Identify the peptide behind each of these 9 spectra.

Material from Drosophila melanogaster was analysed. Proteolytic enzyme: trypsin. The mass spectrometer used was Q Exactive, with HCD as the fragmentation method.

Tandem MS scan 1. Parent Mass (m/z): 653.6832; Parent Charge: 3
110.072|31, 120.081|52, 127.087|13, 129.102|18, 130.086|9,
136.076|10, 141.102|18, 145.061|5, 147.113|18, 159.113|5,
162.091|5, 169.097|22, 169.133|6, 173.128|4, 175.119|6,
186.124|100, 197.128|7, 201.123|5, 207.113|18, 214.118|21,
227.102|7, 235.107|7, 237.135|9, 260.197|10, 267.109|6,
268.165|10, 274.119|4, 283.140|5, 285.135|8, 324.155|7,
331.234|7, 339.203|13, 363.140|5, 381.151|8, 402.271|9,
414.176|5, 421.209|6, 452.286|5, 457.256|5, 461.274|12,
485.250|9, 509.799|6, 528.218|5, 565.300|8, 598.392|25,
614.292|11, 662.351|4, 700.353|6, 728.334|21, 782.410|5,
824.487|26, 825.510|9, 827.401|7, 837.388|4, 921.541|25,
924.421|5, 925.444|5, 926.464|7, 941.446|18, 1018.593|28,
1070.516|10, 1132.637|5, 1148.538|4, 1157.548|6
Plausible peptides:
#1 IEEINVENTSLRTEAIK: 0.90
Formula: C83H143N23O31 | Bond coverage: 5 of 16 | Residues whose order the peaks leave open: I1-E7, T9-E14
Ion assignments: 147.113 [y1] | 260.197 [y2] | 331.234 [y3] | 1018.593 [y9] | 509.799 [y9²⁺] | 1132.637 [y10] | 827.401 [b7] | 941.446 [b8] | 129.102 [y1-H2O] | 130.086 [y1-NH3] | 924.421 [b8-NH3]

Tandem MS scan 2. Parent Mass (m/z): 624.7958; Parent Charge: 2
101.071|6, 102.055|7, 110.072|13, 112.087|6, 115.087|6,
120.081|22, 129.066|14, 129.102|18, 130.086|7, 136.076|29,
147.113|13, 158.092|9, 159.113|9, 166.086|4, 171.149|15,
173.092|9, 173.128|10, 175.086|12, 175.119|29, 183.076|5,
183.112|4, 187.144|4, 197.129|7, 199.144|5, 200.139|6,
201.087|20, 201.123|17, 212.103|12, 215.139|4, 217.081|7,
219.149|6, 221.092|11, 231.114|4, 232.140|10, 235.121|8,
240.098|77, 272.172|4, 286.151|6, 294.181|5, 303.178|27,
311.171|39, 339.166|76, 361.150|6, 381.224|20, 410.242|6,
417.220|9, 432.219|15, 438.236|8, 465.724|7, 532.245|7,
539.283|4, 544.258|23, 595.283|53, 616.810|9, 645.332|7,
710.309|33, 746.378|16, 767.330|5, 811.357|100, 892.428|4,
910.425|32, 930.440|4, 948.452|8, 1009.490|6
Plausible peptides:
#1 (-17.03)-QQVVTDYEAGR: 0.99
Formula: C53H81N15O20 | Bond coverage: 9 of 10 | Residues whose order the peaks leave open: Q1-Q2
Ion assignments: 175.119 [y1] | 232.140 [y2] | 303.178 [y3] | 432.219 [y4] | 595.283 [y5] | 710.309 [y6] | 811.357 [y7] | 910.425 [y8] | 1009.490 [y9] | 240.098 [b2] | 339.166 [b3] | 438.236 [b4] | 539.283 [b5] | 158.092 [y1-NH3] | 286.151 [y3-NH3] | 212.103 [a2] | 311.171 [a3] | 410.242 [a4] | 129.066 [internal-AG] | 171.149 [internal-VV-CO] | 173.092 [internal-EA-CO] | 173.128 [internal-VT-CO] | 183.076 [internal-EA-H2O] | 183.112 [internal-VT-H2O] | 199.144 [internal-VV] | 201.087 [internal-EA] | 201.123 [internal-VT] | 217.081 [internal-TD] | 101.071 [Q immonium] | 102.055 [E immonium] | 112.087 [R-NH3 immonium] | 136.076 [Y immonium]

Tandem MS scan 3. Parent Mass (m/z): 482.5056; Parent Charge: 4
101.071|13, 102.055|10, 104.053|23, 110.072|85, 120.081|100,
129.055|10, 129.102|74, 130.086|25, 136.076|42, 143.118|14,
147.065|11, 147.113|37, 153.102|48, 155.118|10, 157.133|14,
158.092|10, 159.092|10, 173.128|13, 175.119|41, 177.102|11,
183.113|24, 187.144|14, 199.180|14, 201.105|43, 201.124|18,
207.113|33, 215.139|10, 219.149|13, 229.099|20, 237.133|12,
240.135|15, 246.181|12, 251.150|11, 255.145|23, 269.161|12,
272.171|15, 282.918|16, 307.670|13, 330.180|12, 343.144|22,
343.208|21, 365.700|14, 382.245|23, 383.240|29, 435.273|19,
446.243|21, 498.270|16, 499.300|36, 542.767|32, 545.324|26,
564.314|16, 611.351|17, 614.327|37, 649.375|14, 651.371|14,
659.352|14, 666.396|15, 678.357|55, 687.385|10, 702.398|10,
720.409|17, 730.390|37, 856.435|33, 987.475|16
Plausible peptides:
#1 KVAM(+15.99)VNAIPMNMLDHVK: 0.99
Formula: C83H143N23O23S3 | Bond coverage: 11 of 16 | Residues whose order the peaks leave open: K1-M4, V5-N6, N11-M12
Ion assignments: 147.113 [y1] | 246.181 [y2] | 383.240 [y3] | 498.270 [y4] | 611.351 [y5] | 856.435 [y7] | 987.475 [y8] | 542.767 [y9²⁺] | 446.243 [b4] | 659.352 [b6] | 330.180 [b6²⁺] | 730.390 [b7] | 365.700 [b7²⁺] | 129.102 [y1-H2O] | 130.086 [y1-NH3] | 382.245 [b4-CH4SO] | 666.396 [b7-CH4SO] | 702.398 [a7] | 343.144 [internal-PMN] | 104.053 [M immonium] | 110.072 [H immonium]

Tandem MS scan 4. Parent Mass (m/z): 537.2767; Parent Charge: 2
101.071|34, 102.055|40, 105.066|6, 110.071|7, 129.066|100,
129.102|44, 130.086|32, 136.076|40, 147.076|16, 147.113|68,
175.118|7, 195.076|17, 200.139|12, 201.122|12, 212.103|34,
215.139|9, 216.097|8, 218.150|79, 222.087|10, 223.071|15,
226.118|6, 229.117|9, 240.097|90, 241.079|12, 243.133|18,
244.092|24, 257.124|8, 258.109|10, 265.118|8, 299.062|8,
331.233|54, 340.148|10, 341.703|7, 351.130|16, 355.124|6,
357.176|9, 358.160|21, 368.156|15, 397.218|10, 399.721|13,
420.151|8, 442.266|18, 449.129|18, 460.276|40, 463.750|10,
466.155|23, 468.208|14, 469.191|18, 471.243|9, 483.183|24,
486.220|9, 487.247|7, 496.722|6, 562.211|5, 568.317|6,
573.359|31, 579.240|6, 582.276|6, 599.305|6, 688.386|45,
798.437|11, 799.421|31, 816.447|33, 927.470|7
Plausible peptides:
#1 EQQDLELAK: 0.99
Formula: C45H76N12O18 | Bond coverage: 7 of 8 | Residues whose order the peaks leave open: E1-Q2
Ion assignments: 147.113 [y1] | 218.150 [y2] | 331.233 [y3] | 460.276 [y4] | 573.359 [y5] | 688.386 [y6] | 816.447 [y7] | 258.109 [b2] | 129.102 [y1-H2O] | 130.086 [y1-NH3] | 200.139 [y2-H2O] | 201.122 [y2-NH3] | 442.266 [y4-H2O] | 798.437 [y7-H2O] | 799.421 [y7-NH3] | 399.721 [y7-H2O²⁺] | 927.470 [y8-NH3] | 463.750 [y8-H2O²⁺] | 240.097 [b2-H2O] | 241.079 [b2-NH3] | 368.156 [b3-H2O] | 483.183 [b4-H2O] | 102.055 [a1] | 215.139 [internal-LE-CO] | 216.097 [internal-QD-CO] | 229.117 [internal-DL] | 243.133 [internal-LE] | 244.092 [internal-QD] | 257.124 [internal-QQ] | 340.148 [internal-DLE-H2O] | 357.176 [internal-QDL] | 358.160 [internal-DLE] | 471.243 [internal-DLEL] | 486.220 [internal-QDLE] | 101.071 [Q immonium]

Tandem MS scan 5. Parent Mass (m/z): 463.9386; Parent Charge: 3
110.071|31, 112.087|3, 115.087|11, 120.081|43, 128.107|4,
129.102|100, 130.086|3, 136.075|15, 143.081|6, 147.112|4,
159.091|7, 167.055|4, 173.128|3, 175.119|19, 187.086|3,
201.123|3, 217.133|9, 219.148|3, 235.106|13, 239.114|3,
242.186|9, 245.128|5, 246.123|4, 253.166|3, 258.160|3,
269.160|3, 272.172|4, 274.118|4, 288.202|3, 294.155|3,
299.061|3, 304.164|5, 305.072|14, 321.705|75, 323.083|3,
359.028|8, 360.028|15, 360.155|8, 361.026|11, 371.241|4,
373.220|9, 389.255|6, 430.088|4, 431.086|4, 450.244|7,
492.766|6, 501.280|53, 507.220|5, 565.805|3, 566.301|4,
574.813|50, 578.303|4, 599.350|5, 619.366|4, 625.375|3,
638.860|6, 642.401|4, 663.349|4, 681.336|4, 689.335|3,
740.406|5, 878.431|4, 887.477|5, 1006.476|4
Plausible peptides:
#1 LKFPFDIRPTR: 0.99
Formula: C66H104N18O15 | Bond coverage: 6 of 10 | Residues whose order the peaks leave open: P4-D6, I7-R8, P9-T10
Ion assignments: 175.119 [y1] | 373.220 [y3] | 642.401 [y5] | 321.705 [y5²⁺] | 501.280 [y8²⁺] | 574.813 [y9²⁺] | 638.860 [y10²⁺] | 242.186 [b2] | 389.255 [b3] | 625.375 [y5-NH3] | 740.406 [y6-NH3] | 887.477 [y7-NH3] | 492.766 [y8-NH3²⁺] | 565.805 [y9-H2O²⁺] | 566.301 [y9-NH3²⁺] | 371.241 [b3-H2O] | 217.133 [internal-FP-CO] | 245.128 [internal-FP] | 360.155 [internal-PFD] | 507.220 [internal-FPFD] | 112.087 [R-NH3 immonium] | 120.081 [F immonium]

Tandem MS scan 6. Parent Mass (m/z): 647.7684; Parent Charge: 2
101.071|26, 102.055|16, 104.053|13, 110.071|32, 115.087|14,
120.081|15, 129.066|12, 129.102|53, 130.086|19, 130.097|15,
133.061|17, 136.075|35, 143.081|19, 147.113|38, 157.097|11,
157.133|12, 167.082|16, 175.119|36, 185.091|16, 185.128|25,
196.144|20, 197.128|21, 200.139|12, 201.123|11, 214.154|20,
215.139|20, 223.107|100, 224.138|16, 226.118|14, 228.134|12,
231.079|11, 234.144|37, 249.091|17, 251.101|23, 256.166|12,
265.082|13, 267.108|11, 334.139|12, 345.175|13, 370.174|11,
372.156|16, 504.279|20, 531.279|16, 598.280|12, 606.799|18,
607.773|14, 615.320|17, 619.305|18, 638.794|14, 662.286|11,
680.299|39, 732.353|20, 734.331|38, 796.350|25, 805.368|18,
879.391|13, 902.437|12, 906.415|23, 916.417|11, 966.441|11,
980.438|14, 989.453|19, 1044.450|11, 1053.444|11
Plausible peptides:
#1 SYTM(+15.99)M(+15.99)GTQESK: 0.90
Formula: C51H83N13O22S2 | Bond coverage: 4 of 10 | Residues whose order the peaks leave open: S1-Y2, T3-M4, M5-E9
Ion assignments: 147.113 [y1] | 234.144 [y2] | 796.350 [y7] | 251.101 [b2] | 129.102 [y1-H2O] | 130.086 [y1-NH3] | 345.175 [y3-H2O] | 732.353 [y7-CH4SO] | 879.391 [y8-CH4SO] | 980.438 [y9-CH4SO] | 334.139 [b3-H2O] | 223.107 [a2] | 101.071 [Q immonium] | 102.055 [E immonium] | 104.053 [M immonium] | 136.075 [Y immonium]

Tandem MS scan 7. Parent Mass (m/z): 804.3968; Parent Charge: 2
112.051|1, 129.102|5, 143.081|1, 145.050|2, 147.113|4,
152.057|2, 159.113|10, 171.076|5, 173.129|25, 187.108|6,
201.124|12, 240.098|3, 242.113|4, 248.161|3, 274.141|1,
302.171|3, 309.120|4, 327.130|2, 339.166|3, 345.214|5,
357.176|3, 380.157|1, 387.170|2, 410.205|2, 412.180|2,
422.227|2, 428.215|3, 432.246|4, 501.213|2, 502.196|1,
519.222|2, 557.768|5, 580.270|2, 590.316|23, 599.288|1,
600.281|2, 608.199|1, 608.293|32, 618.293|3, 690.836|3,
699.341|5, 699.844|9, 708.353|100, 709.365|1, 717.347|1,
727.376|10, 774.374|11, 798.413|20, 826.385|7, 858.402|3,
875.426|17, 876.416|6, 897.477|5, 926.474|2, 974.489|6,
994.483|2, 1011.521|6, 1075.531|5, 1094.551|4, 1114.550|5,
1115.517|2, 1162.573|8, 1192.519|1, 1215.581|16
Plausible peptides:
#1 SVSTASTVTGGNNSPTK: 0.99
Formula: C64H110N20O28 | Bond coverage: 12 of 16 | Residues whose order the peaks leave open: S1-V2, T4-A5, G11-N13
Ion assignments: 147.113 [y1] | 248.161 [y2] | 345.214 [y3] | 432.246 [y4] | 717.347 [y7] | 774.374 [y8] | 875.426 [y9] | 974.489 [y10] | 1075.531 [y11] | 1162.573 [y12] | 187.108 [b2] | 274.141 [b3] | 129.102 [y1-H2O] | 699.341 [y7-H2O] | 858.402 [y9-NH3] | 357.176 [b4-H2O] | 428.215 [b5-H2O] | 159.113 [a2] | 302.171 [internal-TVT]

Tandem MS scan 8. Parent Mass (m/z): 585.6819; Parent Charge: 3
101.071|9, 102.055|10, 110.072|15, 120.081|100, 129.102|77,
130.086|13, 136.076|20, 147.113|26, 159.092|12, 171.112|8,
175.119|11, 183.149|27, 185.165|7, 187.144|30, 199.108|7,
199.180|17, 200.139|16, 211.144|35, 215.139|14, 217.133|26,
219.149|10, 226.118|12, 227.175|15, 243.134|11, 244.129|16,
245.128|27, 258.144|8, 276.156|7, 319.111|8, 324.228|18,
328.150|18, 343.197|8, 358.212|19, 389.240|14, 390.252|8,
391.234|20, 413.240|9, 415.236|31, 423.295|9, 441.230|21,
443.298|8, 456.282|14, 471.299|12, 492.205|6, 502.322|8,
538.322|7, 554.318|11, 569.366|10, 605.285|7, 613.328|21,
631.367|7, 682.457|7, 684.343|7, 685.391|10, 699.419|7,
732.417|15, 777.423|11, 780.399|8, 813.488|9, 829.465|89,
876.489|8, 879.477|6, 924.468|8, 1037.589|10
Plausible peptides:
#1 FPLIVDKIPTEILEK: 0.99
Formula: C84H139N17O23 | Bond coverage: 12 of 14 | Residues whose order the peaks leave open: F1-P2, V5-D6
Ion assignments: 147.113 [y1] | 276.156 [y2] | 389.240 [y3] | 502.322 [y4] | 631.367 [y5] | 732.417 [y6] | 829.465 [y7] | 415.236 [y7²⁺] | 699.419 [y12²⁺] | 245.128 [b2] | 358.212 [b3] | 471.299 [b4] | 685.391 [b6] | 813.488 [b7] | 129.102 [y1-H2O] | 130.086 [y1-NH3] | 258.144 [y2-H2O] | 217.133 [a2] | 443.298 [a4] | 171.112 [internal-PT-CO] | 183.149 [internal-PL-CO] | 199.108 [internal-PT] | 199.180 [internal-LI-CO] | 211.144 [internal-PL] | 215.139 [internal-EI-CO] | 227.175 [internal-LI] | 243.134 [internal-EI] | 244.129 [internal-DK] | 324.228 [internal-PLI] | 328.150 [internal-PTE] | 343.197 [internal-VDK] | 423.295 [internal-PLIV] | 456.282 [internal-IVDK] | 538.322 [internal-PLIVD] | 554.318 [internal-PTEIL] | 102.055 [E immonium] | 120.081 [F immonium]

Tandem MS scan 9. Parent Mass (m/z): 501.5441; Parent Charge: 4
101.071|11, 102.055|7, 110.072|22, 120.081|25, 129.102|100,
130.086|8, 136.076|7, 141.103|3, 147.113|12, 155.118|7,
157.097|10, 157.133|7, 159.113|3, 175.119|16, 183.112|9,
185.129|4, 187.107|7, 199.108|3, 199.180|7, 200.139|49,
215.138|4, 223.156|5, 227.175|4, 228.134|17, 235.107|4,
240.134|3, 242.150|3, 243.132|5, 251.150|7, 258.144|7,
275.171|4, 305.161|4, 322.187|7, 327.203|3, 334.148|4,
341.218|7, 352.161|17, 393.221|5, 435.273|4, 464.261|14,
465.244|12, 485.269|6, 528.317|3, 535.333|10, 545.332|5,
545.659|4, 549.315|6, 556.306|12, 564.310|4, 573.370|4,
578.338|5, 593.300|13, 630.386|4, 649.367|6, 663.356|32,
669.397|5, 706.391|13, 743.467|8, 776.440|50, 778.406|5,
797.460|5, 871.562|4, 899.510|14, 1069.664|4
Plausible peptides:
#1 GVDVHLLAEPTKLELLQK: 0.90
Formula: C91H155N23O27 | Bond coverage: 7 of 17 | Residues whose order the peaks leave open: G1-V2, D3-E9, P10-T11, E14-L16
Ion assignments: 147.113 [y1] | 275.171 [y2] | 630.386 [y5] | 743.467 [y6] | 871.562 [y7] | 1069.664 [y9] | 535.333 [y9²⁺] | 157.097 [b2] | 130.086 [y1-NH3] | 258.144 [y2-NH3] | 129.102 [a2] | 327.203 [internal-PTK] | 352.161 [internal-DVH] | 435.273 [internal-HLLA] | 465.244 [internal-DVHL] | 101.071 [Q immonium] | 102.055 [E immonium] | 110.072 [H immonium]